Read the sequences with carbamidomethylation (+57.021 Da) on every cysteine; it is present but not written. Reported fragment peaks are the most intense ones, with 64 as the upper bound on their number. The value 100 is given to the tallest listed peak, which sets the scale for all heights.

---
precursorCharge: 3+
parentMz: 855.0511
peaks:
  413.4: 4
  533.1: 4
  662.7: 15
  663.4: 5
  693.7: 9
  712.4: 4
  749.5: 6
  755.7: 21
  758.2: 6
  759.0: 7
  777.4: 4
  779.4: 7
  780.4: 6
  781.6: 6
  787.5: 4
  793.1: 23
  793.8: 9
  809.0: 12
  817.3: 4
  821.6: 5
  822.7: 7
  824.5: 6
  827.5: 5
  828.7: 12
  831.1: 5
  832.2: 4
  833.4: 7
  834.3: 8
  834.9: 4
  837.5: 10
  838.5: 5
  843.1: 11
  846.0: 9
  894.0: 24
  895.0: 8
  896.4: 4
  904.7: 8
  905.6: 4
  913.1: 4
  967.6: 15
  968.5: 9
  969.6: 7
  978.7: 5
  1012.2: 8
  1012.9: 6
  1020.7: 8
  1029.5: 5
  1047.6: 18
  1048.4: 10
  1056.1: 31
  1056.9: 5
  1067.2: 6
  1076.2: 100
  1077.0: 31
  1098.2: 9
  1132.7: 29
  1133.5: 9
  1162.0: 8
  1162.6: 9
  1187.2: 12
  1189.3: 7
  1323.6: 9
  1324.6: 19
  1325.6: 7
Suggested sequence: GELIGCFGLTEPNHGSDPSSMETK
Reliability: secure
Not ruled out: nothing close
Mods: only the fixed ones | Elemental formula: C107H167N29O40S2 | Monoisotopic mass: 2562.1367 Da | Share of listed intensity explained: 41% | Bonds covered: 10 of 23 | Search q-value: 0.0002 | Observed mass: 2562.131 Da | Residues whose order the peaks leave open: G1-E2, T10-E11, P12-D17, P18-K24
Assigned peaks:
- y(20)(2+), 1076.2
- y(21)(2+), 1132.7
- y(17)(2+), 894.0
- y(22)(3+), 793.1
- y(21)(3+), 755.7
- y(19)(2+), 1047.6
- y(18)(2+), 967.6
- y(15)(2+), 809.0
- y(13)(2+), 693.7
- b(8), 834.3
- y(7), 779.4
- y(22)(2+), 1189.3
- b(4), 413.4
- b(7), 777.4

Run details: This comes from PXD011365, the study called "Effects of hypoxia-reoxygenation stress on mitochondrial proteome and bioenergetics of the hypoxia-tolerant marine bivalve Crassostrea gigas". Species sampled: Magallana gigas. Sample conditions: material: gill mitochondria; extract: phosphoprotein-enriched mitochondrial proteins. Enzyme: trypsin. Low-resolution MS/MS; allow 0.5 m/z on fragment masses.